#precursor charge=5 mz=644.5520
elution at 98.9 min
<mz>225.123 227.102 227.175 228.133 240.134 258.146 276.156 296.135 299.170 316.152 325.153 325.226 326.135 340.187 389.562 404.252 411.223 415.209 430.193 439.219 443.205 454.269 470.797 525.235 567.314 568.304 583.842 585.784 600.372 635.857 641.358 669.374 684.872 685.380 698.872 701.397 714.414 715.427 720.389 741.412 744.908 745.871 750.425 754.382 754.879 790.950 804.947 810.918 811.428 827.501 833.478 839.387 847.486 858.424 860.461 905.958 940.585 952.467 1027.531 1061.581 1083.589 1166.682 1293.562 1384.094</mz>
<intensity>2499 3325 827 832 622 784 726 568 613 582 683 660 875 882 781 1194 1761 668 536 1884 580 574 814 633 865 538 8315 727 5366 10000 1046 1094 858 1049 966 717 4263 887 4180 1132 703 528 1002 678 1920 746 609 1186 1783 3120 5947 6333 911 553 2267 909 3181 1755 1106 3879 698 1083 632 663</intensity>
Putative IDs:
1. ELGQDKADIFSAHLLVLSDPELLNPVKEK | confident, 99%
Chemical formula: C145H236N36O46
Explained intensity: 60%
Source protein: Phosphoenolpyruvate-protein phosphotransferase (ptsI, P08838)
Residues: 64-92
Interpreted peaks: 225.123 is b2-H2O, 227.102 is internal-PE, 227.175 is internal-LL, 228.133 is internal-LN, 258.146 is y2-H2O, 276.156 is y2, 296.135 is internal-SAH, 299.170 is internal-LGQ, 316.152 is internal-LSD, 325.226 is internal-PVK, 340.187 is internal-PEL, 389.562 is y10 3+, 404.252 is y3, 430.193 is internal-DKAD, 443.205 is internal-FSAH, 454.269 is internal-PVKE, 470.797 is y8 2+, 525.235 is b5-H2O, 567.314 is internal-PELLN, 583.842 is y10 2+, 600.372 is y5, 641.358 is y11 2+, 684.872 is y12 2+, 685.380 is y12 2+ isotope, 701.397 is y19 3+, 714.414 is y6, 741.412 is y13 2+, 750.425 is y20 3+, 754.382 is b14-H2O 2+, 754.879 is b14-NH3 2+, 790.950 is y14 2+, 810.918 is b15-H2O 2+, 827.501 is y7, 839.387 is b8-H2O, 847.486 is y15 2+, 860.461 is b16-H2O 2+, 940.585 is y8, 952.467 is b9-H2O, 1166.682 is y10

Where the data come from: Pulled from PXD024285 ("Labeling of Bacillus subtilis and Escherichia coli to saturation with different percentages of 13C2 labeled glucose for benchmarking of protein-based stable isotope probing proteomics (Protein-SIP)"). The study's record names Escherichia coli and Bacillus subtilis subsp. subtilis 6051-HGW. Conditions of this sample: strain: ATCC 6051; material: cells; medium: Bacillus minimal medium with glucose; treatment: glucose-2-13C labeling; dose: 0% 13C2 glucose (natural abundance). Protease: trypsin. The mass spectrometer used was Q Exactive Plus, with HCD as the fragmentation method.